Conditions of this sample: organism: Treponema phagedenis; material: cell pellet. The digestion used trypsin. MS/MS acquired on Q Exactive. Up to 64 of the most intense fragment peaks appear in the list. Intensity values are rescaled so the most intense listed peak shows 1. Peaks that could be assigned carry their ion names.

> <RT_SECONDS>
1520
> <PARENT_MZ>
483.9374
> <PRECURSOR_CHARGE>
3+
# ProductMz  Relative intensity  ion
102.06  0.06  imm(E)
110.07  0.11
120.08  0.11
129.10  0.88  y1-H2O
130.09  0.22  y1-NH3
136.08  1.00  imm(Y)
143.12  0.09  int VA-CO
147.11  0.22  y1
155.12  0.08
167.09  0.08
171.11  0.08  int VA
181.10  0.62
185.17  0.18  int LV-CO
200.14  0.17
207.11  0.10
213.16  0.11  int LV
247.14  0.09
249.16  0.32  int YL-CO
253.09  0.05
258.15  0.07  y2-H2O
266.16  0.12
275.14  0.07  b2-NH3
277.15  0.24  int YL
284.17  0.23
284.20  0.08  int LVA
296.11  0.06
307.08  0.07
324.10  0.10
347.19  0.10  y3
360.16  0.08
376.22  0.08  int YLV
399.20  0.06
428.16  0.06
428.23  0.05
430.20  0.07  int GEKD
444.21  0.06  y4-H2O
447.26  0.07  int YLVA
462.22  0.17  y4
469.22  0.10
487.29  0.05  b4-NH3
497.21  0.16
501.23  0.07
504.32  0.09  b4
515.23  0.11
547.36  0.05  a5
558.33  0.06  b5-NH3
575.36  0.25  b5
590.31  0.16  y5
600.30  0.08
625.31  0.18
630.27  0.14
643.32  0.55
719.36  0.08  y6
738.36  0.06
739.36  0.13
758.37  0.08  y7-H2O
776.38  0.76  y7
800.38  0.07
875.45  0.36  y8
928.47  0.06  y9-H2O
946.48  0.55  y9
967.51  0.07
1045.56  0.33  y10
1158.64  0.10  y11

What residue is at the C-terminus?
K (lysine).

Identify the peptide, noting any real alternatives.
KYLVAVGEKDAEK
Estimated confidence: 99%
Next best: n/a

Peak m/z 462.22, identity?
m/z 462.22 is identified as y4, representing the last 4 residues (DAEK), charge 1+.

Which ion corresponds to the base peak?
The peak at m/z 136.08 comes from imm(Y), that is, the immonium ion of tyrosine.